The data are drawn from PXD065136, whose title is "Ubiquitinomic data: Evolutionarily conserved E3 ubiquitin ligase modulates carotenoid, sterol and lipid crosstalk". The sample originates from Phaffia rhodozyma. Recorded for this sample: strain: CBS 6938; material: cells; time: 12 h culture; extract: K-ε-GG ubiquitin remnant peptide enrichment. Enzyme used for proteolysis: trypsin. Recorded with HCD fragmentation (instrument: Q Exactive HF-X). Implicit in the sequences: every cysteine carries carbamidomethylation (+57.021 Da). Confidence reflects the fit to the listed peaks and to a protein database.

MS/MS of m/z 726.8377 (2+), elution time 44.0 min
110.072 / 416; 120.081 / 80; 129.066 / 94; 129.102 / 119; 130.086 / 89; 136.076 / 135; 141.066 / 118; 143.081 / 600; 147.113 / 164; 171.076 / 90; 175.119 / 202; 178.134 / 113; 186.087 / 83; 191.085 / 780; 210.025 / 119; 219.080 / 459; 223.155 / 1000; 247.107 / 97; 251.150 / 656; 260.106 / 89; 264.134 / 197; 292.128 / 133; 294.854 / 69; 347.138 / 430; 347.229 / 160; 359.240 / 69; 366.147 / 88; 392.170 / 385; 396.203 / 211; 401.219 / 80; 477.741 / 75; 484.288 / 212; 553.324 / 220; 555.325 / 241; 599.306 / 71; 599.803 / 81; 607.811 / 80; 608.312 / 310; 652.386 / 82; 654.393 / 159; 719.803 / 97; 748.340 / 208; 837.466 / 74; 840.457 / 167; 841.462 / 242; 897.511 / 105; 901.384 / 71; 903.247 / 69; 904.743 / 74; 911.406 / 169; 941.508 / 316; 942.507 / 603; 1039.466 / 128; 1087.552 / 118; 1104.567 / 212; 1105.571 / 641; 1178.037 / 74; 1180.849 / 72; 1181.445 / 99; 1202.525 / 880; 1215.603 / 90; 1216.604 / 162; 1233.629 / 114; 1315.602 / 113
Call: HIYQYGALDGCR (99%)
Calculated mass: 1451.6616 Da | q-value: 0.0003 | Protein's organism: Phaffia rhodozyma | Neutral mass: 1451.661 Da | Residues the ladder does not order: G6-D9, G10-C11
Fragment assignments:
110.072 / 416 imm H; 120.081 / 80 ?; 129.066 / 94 ?; 129.102 / 119 ?; 130.086 / 89 ?; 136.076 / 135 imm Y; 141.066 / 118 ?; 143.081 / 600 ?; 147.113 / 164 ?; 171.076 / 90 ?; 175.119 / 202 y1+; 178.134 / 113 ?; 186.087 / 83 ?; 191.085 / 780 ?; 210.025 / 119 ?; 219.080 / 459 ?; 223.155 / 1000 a2+; 247.107 / 97 ?; 251.150 / 656 b2+; 260.106 / 89 ?; 264.134 / 197 ?; 292.128 / 133 internal YGA; 294.854 / 69 ?; 347.138 / 430 ?; 347.229 / 160 ?; 359.240 / 69 ?; 366.147 / 88 ?; 392.170 / 385 y3+; 396.203 / 211 b3-H2O+; 401.219 / 80 ?; 477.741 / 75 ?; 484.288 / 212 ?; 553.324 / 220 ?; 555.325 / 241 ?; 599.306 / 71 ?; 599.803 / 81 ?; 607.811 / 80 ?; 608.312 / 310 ?; 652.386 / 82 ?; 654.393 / 159 ?; 719.803 / 97 ?; 748.340 / 208 y7+; 837.466 / 74 ?; 840.457 / 167 ?; 841.462 / 242 ?; 897.511 / 105 ?; 901.384 / 71 ?; 903.247 / 69 ?; 904.743 / 74 ?; 911.406 / 169 y8+; 941.508 / 316 ?; 942.507 / 603 ?; 1039.466 / 128 y9+; 1087.552 / 118 ?; 1104.567 / 212 ?; 1105.571 / 641 ?; 1178.037 / 74 ?; 1180.849 / 72 ?; 1181.445 / 99 ?; 1202.525 / 880 y10+; 1215.603 / 90 ?; 1216.604 / 162 ?; 1233.629 / 114 ?; 1315.602 / 113 y11+